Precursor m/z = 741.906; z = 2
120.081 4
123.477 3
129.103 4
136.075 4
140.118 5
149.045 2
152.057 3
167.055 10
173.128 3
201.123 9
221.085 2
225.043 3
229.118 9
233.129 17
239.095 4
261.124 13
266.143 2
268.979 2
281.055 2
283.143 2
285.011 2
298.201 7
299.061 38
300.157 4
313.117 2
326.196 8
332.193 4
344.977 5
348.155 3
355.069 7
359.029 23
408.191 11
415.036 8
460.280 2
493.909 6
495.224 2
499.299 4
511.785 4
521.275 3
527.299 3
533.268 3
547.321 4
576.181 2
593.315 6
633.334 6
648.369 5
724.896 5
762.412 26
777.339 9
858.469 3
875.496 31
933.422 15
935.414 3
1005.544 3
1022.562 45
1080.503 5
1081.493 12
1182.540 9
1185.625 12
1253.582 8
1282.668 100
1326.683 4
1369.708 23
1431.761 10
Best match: ISPYFINTSKGQK
Probability correct: 99%
Monoisotopic mass: 1481.7878 Da | Matched intensity: 58% | Bond coverage: 9 of 12 | Protein match: 60 kDa heat shock protein, mitochondrial (HSPD1, P10809) | Order not shown by the fragments: S9-K10, G11-K13
Labelled peaks:
120.081	F immonium
129.103	y1-H2O
136.075	Y immonium
173.128	a2
201.123	b2
233.129	internal PY-CO
261.124	internal PY
332.193	y3
348.155	internal SPY
408.191	internal PYF
495.224	internal SPYF
511.785	y9 2+
521.275	internal PYFI
547.321	y5
593.315	y10 2+
633.334	y11-NH3 2+
648.369	y6
762.412	y7
858.469	y8-NH3
875.496	y8
1005.544	y9-NH3
1022.562	y9
1185.625	y10
1282.668	y11
1369.708	y12

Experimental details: Organism(s): Homo sapiens. Sample details: strain: C1R.B*35:01; material: B-lymphoblastoid cells; genotype: transfected with HLA-B*35:01; treatment: uninfected; extract: HLA class I peptides immunopurified with W6/32 antibody; fraction: pool 6. No protease digestion was performed before the peptides were measured. The data come from Q Exactive.